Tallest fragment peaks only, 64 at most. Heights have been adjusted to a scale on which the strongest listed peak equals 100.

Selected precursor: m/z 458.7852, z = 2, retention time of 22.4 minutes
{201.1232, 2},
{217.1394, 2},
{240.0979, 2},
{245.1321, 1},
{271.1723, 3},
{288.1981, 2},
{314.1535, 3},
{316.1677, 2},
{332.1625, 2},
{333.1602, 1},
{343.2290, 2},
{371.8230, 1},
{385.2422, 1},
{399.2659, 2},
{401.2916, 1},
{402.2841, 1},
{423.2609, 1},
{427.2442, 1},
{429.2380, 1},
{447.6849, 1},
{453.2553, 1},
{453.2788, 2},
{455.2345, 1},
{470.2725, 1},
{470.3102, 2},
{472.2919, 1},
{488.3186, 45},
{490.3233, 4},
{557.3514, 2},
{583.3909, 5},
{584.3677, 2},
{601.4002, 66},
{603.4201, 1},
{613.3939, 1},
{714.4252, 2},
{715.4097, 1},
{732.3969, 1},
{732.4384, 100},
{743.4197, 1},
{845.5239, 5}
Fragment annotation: 288.1981 -> y2+; 401.2916 -> y3+; 488.3186 -> y4+; 601.4002 -> y5+; 732.4384 -> y6+; 845.5239 -> y7+; 423.2609 -> y7++; 316.1677 -> b3+; 271.1723 -> y2-NH3+; 470.3102 -> y4-H2O+; 583.3909 -> y5-H2O+; 584.3677 -> y5-NH3+; 714.4252 -> y6-H2O+; 715.4097 -> y6-NH3+; 201.1232 -> internal LS; 245.1321 -> internal LM; 314.1535 -> internal MLS-H2O; 332.1625 -> internal MLS
Candidate: ALMLSLLR
Estimated probability: 99%
Monoisotopic mass: 915.5576 Da
Precursor error: -1.9 ppm
Share of listed intensity explained: 88%
Bonds covered: 6 of 7
Protein's organism: Akkermansia muciniphila

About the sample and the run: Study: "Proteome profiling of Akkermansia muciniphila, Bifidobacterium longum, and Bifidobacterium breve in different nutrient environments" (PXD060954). Species sampled: Akkermansia muciniphila ATCC BAA-835. The sample: strain: ATCC BAA-835; treatment: monoculture; medium: BHI base medium; material: cell pellet; time: 24 h. Proteolytic enzyme: trypsin. The spectra were recorded on timsTOF Pro.